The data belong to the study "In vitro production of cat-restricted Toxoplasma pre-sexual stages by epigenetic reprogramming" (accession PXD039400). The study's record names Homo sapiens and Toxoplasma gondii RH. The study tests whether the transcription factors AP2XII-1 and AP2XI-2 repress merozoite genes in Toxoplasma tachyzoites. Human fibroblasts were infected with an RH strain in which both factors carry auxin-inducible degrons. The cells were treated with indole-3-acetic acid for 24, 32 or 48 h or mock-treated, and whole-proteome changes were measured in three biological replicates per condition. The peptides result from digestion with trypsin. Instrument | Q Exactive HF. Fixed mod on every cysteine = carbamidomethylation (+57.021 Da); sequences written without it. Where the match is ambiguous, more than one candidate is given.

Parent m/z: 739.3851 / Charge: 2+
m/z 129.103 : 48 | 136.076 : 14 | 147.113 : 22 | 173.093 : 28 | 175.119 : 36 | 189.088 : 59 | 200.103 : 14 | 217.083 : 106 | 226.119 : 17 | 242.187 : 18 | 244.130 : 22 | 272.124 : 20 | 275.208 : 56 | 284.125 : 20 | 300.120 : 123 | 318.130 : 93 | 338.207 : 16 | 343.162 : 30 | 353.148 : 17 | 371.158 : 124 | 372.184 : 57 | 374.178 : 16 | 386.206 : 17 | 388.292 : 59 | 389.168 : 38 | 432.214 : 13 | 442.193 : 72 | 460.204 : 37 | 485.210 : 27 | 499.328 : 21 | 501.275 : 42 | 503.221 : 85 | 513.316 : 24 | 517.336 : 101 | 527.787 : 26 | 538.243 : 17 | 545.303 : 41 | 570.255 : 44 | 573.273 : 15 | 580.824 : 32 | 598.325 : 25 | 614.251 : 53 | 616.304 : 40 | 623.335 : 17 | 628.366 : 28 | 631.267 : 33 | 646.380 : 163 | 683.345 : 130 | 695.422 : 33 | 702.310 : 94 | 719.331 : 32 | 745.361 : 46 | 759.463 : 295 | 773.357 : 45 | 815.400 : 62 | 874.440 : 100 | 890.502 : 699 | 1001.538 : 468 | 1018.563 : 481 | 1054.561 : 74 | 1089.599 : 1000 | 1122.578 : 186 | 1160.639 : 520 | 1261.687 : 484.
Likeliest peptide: SETAAQMLEEIKK
Reliability: almost certain, 99%
Formula: C62H108N16O23S
Monoisotopic mass: 1476.7494 Da
Explained intensity: 81%
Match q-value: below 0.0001
From protein: Eukaryotic translation initiation factor 3 subunit 10, putative (BN1205_047740, B9PUT9)
Species: Toxoplasma gondii
Residues whose order the peaks leave open: S1-E2
Interpreted peaks: y1 = 147.113, y2 = 275.208, y3 = 388.292, y4 = 517.336, y5 = 646.380, y6 = 759.463, y7 = 890.502, y8 = 1018.563, y9 = 1089.599, y9^2 = 545.303, y10 = 1160.639, y10^2 = 580.824, y11 = 1261.687, b2 = 217.083, b3 = 318.130, b4 = 389.168, b5 = 460.204, y1-18 = 129.103, y4-18 = 499.328, y5-18 = 628.366, y8-17 = 1001.538, y8-17^2 = 501.275, b3-18 = 300.120, b4-18 = 371.158, b5-18 = 442.193, b6-18 = 570.255, a2 = 189.088, a5 = 432.214, int. TA = 173.093, int. AQ = 200.103, int. TAA-18 = 226.119, int. IK = 242.187, int. TAA = 244.130, int. MLE = 374.178, int. MLEE = 503.221